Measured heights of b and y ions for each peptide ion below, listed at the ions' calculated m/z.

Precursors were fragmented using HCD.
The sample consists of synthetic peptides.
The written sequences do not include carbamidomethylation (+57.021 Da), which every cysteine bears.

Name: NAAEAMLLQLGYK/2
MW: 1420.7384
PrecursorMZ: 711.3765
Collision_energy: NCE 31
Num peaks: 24
147.113 17 y1
186.087 100 b2
257.124 55 b3
310.176 10 y2
361.216 1 y6++
367.198 24 y3
386.167 18 b4
417.758 1 y7++
457.204 13 b5
480.282 32 y4
483.278 2 y8++
588.245 6 b6
608.340 19 y5
654.355 1 y12++
701.329 4 b7
721.424 35 y6
814.413 2 b8
834.508 32 y7
965.549 35 y8
1036.586 49 y9
1055.555 1 b10
1165.629 37 y10
1236.666 26 y11
1307.703 1 y12

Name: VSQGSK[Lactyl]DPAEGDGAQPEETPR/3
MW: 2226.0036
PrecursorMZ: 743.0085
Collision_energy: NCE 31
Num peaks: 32
175.119 21 y1
272.172 7 y2
315.166 1 b3
330.172 3 b6++
364.682 37 y6++
372.188 6 b4
373.219 13 y3
436.211 2 b8++
459.220 2 b5
464.230 1 y8++
471.730 5 b9++
502.262 7 y4
536.251 4 b10++
550.254 1 y10++
631.305 13 y5
650.786 4 b13++
659.336 10 b6
727.331 12 y14++
728.357 100 y6
774.363 12 b7
856.416 19 y7
871.416 3 b8
942.453 11 b9
978.427 3 b19++
984.474 2 y9
1064.475 1 y20++
1071.495 4 b10
1099.501 3 y10
1156.523 17 y11
1285.566 1 y12
1300.565 3 b13
1371.602 1 b14

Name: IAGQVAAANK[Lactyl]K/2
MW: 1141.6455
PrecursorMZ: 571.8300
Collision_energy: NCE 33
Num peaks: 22
147.113 3 y1
185.128 39 b2
242.150 8 b3
302.177 1 y5++
337.695 1 y6++
347.229 16 y2
370.208 20 b4
387.229 1 y7++
451.259 1 y8++
461.272 20 y3
469.277 5 b5
515.288 5 y10++
532.309 28 y4
540.314 1 b6
603.346 45 y5
611.351 1 b7
674.383 100 y6
773.452 60 y7
901.510 5 y8
958.532 53 y9
996.547 1 b10
1029.569 31 y10

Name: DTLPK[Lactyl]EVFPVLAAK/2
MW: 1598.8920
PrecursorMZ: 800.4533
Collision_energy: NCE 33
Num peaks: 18
147.113 18 y1
217.082 18 b2
218.150 16 y2
289.187 15 y3
330.166 6 b3
402.271 13 y4
427.219 36 b4
428.227 6 b7++
501.340 1 y5
587.348 8 y10++
598.392 44 y6
635.874 100 y11++
692.416 6 y12++
745.461 29 y7
844.529 21 y8
973.572 41 y9
1173.688 15 y10
1270.741 47 y11

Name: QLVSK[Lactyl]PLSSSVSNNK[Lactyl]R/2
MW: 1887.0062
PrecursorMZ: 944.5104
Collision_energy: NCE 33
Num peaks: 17
175.119 6 y1
242.150 21 b2
341.218 14 b3
428.250 3 b4
603.321 2 y4
628.366 2 b5
630.831 3 y11++
690.353 7 y5
789.421 3 y6
876.453 5 y7
963.485 10 y8
1050.517 16 y9
1163.601 6 y10
1260.654 100 y11
1460.770 7 y12
1547.802 18 y13
1646.871 5 y14

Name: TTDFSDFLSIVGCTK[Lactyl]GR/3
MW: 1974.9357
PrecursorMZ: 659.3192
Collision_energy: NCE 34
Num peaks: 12
175.119 77 y1
203.103 29 b2
232.140 31 y2
318.130 19 b3
375.682 18 y6++
432.257 42 y3
533.304 67 y4
667.257 32 b6
750.356 100 y6
814.325 40 b7
927.409 14 b8
1049.541 16 y9

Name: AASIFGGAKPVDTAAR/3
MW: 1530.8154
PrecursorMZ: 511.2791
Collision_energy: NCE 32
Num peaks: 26
143.081 36 b2
175.119 38 y1
230.114 22 b3
317.193 4 y3
343.198 6 b4
365.198 10 y7++
418.241 24 y4
429.246 11 y8++
490.266 2 b5
493.275 19 y10++
521.786 41 y11++
533.268 8 y5
547.287 1 b6
595.320 100 y12++
632.336 5 y6
651.862 18 y13++
675.346 56 b8
695.378 59 y14++
729.389 96 y7
730.896 6 y15++
803.441 3 b9
857.484 9 y8
928.521 1 y9
985.543 3 y10
1042.564 7 y11
1189.632 4 y12

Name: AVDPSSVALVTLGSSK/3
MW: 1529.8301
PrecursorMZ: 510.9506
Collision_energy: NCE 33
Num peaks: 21
147.113 13 y1
171.113 28 b2
234.145 14 y2
286.140 15 b3
296.669 1 y6++
321.177 13 y3
378.198 51 y4
383.193 2 b4
491.282 34 y5
557.257 26 b6
592.330 100 y6
623.356 2 y13++
656.325 16 b7
691.398 61 y7
727.362 25 b8
804.483 29 y8
840.446 8 b9
875.520 34 y9
974.588 7 y10
1061.620 7 y11
1148.652 6 y12

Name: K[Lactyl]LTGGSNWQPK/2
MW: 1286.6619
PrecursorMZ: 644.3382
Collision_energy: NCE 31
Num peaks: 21
147.113 17 y1
244.166 48 y2
314.207 35 b2
336.677 1 y5++
372.224 6 y3
380.193 1 y6++
415.255 35 b3
437.214 1 y8++
472.277 2 b4
522.759 2 b9++
529.298 5 b5
558.303 11 y4
672.346 4 y5
730.373 1 b7
759.378 3 y6
816.400 5 y7
873.421 31 y8
916.452 1 b8
974.469 100 y9
1044.511 2 b9
1087.553 10 y10

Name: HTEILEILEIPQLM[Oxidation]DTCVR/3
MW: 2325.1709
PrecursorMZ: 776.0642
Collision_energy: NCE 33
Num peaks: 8
175.119 99 y1
239.114 21 b2
434.218 13 y3
723.367 91 b6
836.451 100 b7
949.535 50 b8
1078.578 87 b9
1191.662 24 b10

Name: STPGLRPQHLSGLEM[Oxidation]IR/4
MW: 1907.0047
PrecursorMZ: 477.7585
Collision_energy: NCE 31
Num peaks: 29
175.119 37 y1
189.087 67 b2
282.644 1 y4++
286.140 1 b3
288.203 9 y2
339.186 2 y5++
355.203 1 b7++
367.697 1 y6++
411.223 5 b12+++
435.238 24 y3
467.755 3 y8++
487.762 1 b9++
536.284 5 y9++
541.631 11 y14+++
564.281 31 y4
573.982 100 y15+++
616.331 1 b12++
648.840 1 y11++
677.365 3 y5
726.891 1 y12++
734.387 25 y6
783.433 2 y13++
811.943 5 y14++
821.419 61 y7
837.458 1 b8
867.454 1 b16++
934.503 8 y8
974.517 1 b9
1071.562 1 y9

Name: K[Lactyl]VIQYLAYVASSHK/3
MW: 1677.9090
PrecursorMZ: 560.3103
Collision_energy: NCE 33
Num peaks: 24
147.113 10 y1
265.140 2 y5++
284.172 24 y2
300.192 29 b2
314.674 7 y6++
352.703 3 b5++
371.204 15 y3
396.206 5 y7++
409.245 12 b6++
413.276 19 b3
431.725 3 y8++
444.763 4 b7++
458.236 34 y4
529.273 100 y5
541.334 45 b4
628.341 65 y6
704.398 73 b5
791.405 59 y7
817.482 13 b6
862.442 69 y8
888.519 22 b7
975.526 12 y9
1051.582 4 b8
1138.589 11 y10

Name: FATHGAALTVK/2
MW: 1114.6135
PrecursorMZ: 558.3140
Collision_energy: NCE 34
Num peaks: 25
147.113 65 y1
219.113 35 b2
246.181 26 y2
320.160 7 b3
328.661 1 b7++
347.229 19 y3
385.203 2 b8++
398.737 79 y8++
435.727 3 b9++
449.261 47 y9++
457.219 10 b4
460.313 6 y4
484.780 20 y10++
514.241 7 b5
531.350 8 y5
585.278 16 b6
602.387 13 y6
656.315 33 b7
659.409 100 y7
769.399 29 b8
796.468 35 y8
870.447 20 b9
897.515 21 y9
968.552 4 y10
969.515 4 b10